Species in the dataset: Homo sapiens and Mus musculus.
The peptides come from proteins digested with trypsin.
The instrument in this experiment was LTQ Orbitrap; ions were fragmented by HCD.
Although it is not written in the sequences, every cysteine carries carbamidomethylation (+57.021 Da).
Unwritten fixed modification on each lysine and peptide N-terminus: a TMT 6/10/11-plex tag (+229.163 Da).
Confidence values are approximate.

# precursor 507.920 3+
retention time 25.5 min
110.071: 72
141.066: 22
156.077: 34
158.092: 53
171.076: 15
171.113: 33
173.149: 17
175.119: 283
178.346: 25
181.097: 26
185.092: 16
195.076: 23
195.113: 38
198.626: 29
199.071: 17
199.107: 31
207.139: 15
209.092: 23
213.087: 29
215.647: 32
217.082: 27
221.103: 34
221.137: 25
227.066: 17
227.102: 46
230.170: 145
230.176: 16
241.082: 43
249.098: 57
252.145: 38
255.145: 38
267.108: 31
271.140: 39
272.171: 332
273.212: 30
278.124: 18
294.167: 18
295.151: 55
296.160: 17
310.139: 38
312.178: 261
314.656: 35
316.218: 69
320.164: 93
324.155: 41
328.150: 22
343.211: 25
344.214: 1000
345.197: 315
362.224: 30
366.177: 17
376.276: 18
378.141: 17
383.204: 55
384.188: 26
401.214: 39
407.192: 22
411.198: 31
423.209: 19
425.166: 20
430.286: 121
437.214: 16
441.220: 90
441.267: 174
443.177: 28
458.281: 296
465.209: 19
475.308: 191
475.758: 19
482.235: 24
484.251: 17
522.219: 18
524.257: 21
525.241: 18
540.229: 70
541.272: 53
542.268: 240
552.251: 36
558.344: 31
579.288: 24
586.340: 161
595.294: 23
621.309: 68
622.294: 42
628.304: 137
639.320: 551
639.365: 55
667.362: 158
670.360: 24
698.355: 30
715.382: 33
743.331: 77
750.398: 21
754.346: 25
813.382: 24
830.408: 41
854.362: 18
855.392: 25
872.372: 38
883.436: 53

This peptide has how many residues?
It has 11 residues.

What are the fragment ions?
m/z 110.071: imm(H)
m/z 158.092: y1-NH3
m/z 171.113: internal PT-CO
m/z 175.119: y1
m/z 181.097: internal PT-H2O
m/z 185.092: internal DP-CO
m/z 195.113: internal PP
m/z 199.071: internal TD-H2O
m/z 199.107: internal PT
m/z 209.092: internal PE-H2O
m/z 213.087: internal DP
m/z 217.082: internal TD
m/z 227.102: internal PE
m/z 230.170: tag ion
m/z 249.098: internal EH-H2O
m/z 267.108: internal EH
m/z 294.167: y2-H2O
m/z 295.151: y2-NH3
m/z 310.139: internal PET-H2O
m/z 312.178: y2
m/z 316.218: a1
m/z 320.164: y5^2+
m/z 324.155: internal PPE
m/z 328.150: internal PET
m/z 344.214: b1
m/z 423.209: y3-H2O
m/z 441.220: y3
m/z 441.267: b2
m/z 443.177: internal PETD
m/z 465.209: internal PTEH
m/z 524.257: y4-H2O
m/z 525.241: y4-NH3
m/z 540.229: internal PPETD
m/z 542.268: y4
m/z 621.309: y5-H2O
m/z 622.294: y5-NH3
m/z 639.320: y5
m/z 639.365: a4
m/z 667.362: b4
m/z 750.398: b5-H2O
m/z 754.346: y6
m/z 855.392: y7
m/z 883.436: b6

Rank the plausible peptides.
NPPETDPTEHR
Chance of being right: 99%

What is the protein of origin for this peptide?
Carboxylic ester hydrolase (Ces1b, D3Z5G7, Mus musculus), residues 554 to 564.

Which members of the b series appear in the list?
b1, b2, b4 and b6.